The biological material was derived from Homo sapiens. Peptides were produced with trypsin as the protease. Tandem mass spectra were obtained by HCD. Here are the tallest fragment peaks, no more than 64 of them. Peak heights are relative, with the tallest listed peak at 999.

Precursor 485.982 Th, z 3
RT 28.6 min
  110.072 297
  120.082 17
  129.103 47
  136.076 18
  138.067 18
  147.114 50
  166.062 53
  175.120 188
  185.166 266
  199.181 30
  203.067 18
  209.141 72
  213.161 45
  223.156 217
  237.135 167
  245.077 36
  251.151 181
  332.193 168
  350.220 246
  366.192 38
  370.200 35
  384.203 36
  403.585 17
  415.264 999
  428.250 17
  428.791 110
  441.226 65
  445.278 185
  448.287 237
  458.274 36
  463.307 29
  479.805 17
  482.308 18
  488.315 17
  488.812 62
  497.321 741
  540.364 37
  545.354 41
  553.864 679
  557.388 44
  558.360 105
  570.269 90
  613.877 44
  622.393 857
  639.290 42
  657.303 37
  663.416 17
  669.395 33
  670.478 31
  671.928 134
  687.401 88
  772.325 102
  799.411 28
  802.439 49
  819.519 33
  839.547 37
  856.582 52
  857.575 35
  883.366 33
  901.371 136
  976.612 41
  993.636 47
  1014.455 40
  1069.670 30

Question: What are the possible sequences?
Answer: IVHIHSVIILRR
Confidence: 0.99

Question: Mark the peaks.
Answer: y10+++ (415.264) | y10++ (622.393) | y8++ (497.321) | y9++ (553.864) | immonium H (110.072) | a2 (185.166) | b3 (350.220) | y11+++ (448.287) | int(HI-CO) (223.156) | y1 (175.120) | int(HI) (251.151) | int(VH) (237.135) | y11++ (671.928) | y7++ (428.791) | b6 (687.401) | int(VH-CO) (209.141) | y8-NH3++ (488.812) | y7 (856.582) | y8 (993.636) | b2 (213.161) | y10-NH3++ (613.877) | y4 (557.388) | y9-NH3++ (545.354) | y8-NH3 (976.612) | y7-NH3 (839.547) | y4-NH3 (540.364) | y5 (670.478) | b4 (463.307) | y8-H2O++ (488.315) | y11-NH3++ (663.416)